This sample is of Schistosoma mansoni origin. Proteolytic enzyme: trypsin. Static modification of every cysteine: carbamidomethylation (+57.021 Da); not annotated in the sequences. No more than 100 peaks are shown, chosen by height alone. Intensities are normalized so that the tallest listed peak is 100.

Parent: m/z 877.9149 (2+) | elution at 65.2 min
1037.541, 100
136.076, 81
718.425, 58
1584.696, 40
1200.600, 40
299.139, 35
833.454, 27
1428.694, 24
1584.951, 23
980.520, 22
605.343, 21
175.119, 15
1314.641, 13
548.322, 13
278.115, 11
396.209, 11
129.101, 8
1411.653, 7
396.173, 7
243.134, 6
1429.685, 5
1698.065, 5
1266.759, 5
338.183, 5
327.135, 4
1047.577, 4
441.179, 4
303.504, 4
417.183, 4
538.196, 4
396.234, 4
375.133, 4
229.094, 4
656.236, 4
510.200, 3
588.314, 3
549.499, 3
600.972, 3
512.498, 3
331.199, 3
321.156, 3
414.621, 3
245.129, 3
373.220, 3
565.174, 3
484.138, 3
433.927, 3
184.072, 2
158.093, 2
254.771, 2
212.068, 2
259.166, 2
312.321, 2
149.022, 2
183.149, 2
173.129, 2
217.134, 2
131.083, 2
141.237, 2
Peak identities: y1 175.119, y2 338.183, y4 548.322, y5 605.343, y6 718.425, y7 833.454, y8 980.520, y9 1037.541, y10 1200.600, y11 1314.641, y12 1428.694, b2 327.135, b3 441.179, y1-NH3 158.093, y2-NH3 321.156, y5-NH3 588.314, y12-NH3 1411.653, b4-NH3 538.196, a2 299.139, NN internal 229.094, YN internal 278.115, Imm-Y 136.076
Sequences that fit:
* YYNNYGFDLGPLYR, very high, 99%
Modified residues: none
Chemical formula: C84H111N19O23
Calculated monoisotopic mass: 1753.8100 Da
Matched intensity: 72%
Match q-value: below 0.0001
Measured neutral mass: 1753.815 Da
Order not fixed by the main ion series: P11-L12